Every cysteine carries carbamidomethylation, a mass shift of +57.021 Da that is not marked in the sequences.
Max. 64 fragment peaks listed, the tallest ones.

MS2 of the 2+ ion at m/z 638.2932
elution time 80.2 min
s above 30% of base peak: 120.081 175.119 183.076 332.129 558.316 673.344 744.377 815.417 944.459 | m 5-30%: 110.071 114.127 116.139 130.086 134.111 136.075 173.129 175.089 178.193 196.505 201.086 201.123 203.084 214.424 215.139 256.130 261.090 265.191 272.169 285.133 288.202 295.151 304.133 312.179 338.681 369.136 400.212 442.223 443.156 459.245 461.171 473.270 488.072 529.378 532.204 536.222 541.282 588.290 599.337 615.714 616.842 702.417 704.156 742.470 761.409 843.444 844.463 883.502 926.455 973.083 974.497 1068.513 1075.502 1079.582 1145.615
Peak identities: 110.071 is imm H, 120.081 is imm F, 175.089 is internal AM-CO, 175.119 is y1, 183.076 is b2-H2O, 201.086 is b2, 203.084 is internal AM, 261.090 is internal ME, 285.133 is internal FH, 295.151 is y2-NH3, 304.133 is a3, 312.179 is y2, 332.129 is b3, 442.223 is y3-NH3, 443.156 is b4-H2O, 459.245 is y3, 461.171 is b4, 532.204 is b5, 541.282 is y4-NH3, 558.316 is y4, 673.344 is y5, 744.377 is y6, 815.417 is y7, 926.455 is y8-H2O, 944.459 is y8, 1075.502 is y9
Possible peptides: {"[+42.0106]-SAMEAADVFHR": "very high"}
Modifications: acetylation on the N-terminus
Precursor error: +0.4 ppm
Matched intensity: 69%
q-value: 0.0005
From protein: Serine/threonine-protein phosphatase CPPED1 (Cpped1, Q8BFS6)
Residues: 2-12
Measured neutral mass: 1274.572 Da

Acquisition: The sample comes from Mus musculus. Experimental condition: strain: C57BL/6; material: primary cortical neurons (embryonic, 7 days in vitro); medium: neurobasal medium with B27; extract: N-terminal peptide enrichment (TAILS); fraction: fraction 2. Protease used: trypsin. Tandem mass spectra were obtained on LTQ Orbitrap by means of HCD fragmentation.